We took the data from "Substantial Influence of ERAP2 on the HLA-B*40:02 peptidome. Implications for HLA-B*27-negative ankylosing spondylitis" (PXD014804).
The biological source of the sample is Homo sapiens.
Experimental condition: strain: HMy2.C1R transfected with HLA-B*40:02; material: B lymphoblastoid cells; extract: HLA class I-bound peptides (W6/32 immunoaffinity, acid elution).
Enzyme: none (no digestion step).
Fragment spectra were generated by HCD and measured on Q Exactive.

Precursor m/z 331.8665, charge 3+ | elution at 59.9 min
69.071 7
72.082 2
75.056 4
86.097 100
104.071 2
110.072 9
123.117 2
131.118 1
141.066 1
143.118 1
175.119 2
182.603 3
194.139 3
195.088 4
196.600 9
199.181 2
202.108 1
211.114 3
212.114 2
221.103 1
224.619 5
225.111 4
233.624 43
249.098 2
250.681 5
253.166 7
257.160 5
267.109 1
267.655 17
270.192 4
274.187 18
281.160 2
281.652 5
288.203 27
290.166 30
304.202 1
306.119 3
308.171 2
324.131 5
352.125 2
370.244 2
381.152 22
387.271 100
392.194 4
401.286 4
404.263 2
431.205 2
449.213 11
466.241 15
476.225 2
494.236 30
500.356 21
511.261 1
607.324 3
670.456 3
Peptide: GEHGLIIRV
Probability correct: 0.99
Modified residues: none; Chemical formula: C44H76N14O12; Bonds covered: 6 of 8; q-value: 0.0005; Taxon: Homo sapiens; Residues the ladder does not order: G1-E2, R8-V9
Peak labels: y2 +RV at 274.187; y3 +I at 387.271; y3++ at 194.139; y4 +I at 500.356; y4++ at 250.681; y6 +GL at 670.456; y7++ +H at 404.263; b3 +GEH at 324.131; b4 +G at 381.152; b5 +L at 494.236; b6 +I at 607.324; y2-NH3 at 257.160; y3-NH3 at 370.244; b3-H2O at 306.119; b5-H2O at 476.225; a5 at 466.241; HG internal at 195.088; EH-H2O internal at 249.098; EH internal at 267.109; IR internal at 270.192; HGL internal at 308.171; imm V at 72.082; imm L/I at 86.097; imm H at 110.072